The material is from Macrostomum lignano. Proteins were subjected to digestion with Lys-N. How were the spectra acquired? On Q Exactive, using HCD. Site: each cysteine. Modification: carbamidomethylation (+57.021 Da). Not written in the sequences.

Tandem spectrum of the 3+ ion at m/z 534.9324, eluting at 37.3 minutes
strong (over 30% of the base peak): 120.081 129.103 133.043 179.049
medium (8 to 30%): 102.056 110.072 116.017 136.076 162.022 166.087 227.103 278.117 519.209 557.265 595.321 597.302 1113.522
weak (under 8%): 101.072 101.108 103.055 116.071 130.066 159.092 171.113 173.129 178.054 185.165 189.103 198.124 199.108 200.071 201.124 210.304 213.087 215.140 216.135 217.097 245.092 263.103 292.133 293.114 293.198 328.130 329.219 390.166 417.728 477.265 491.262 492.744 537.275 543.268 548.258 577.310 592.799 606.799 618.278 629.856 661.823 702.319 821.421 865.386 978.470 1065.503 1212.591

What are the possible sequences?
KEHSIPEYEVLVC
P(correct): 99%
Competing matches: n/a

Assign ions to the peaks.
179.049 -> y1+, 278.117 -> y2+, 595.321 -> b5+, 821.421 -> b7+, 492.744 -> b8++, 1113.522 -> b9+, 557.265 -> b9++, 1212.591 -> b10+, 606.799 -> b10++, 189.103 -> b3-H2O++, 577.310 -> b5-H2O+, 548.258 -> b9-H2O++, 101.108 -> a1+, 390.166 -> internal PEY, 519.209 -> internal PEYE, 618.278 -> internal PEYEV, 102.056 -> E immonium, 110.072 -> H immonium, 133.043 -> C(cam) immonium, 136.076 -> Y immonium

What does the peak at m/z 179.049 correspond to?
m/z 179.049 is due to y1+, that is, the last residue (C), charge 1+.

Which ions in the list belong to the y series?
y1 and y2.

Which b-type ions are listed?
b5, b7, b8, b9 and b10.

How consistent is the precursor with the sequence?
The calculated m/z is 534.9326, so the error is -0.4 ppm.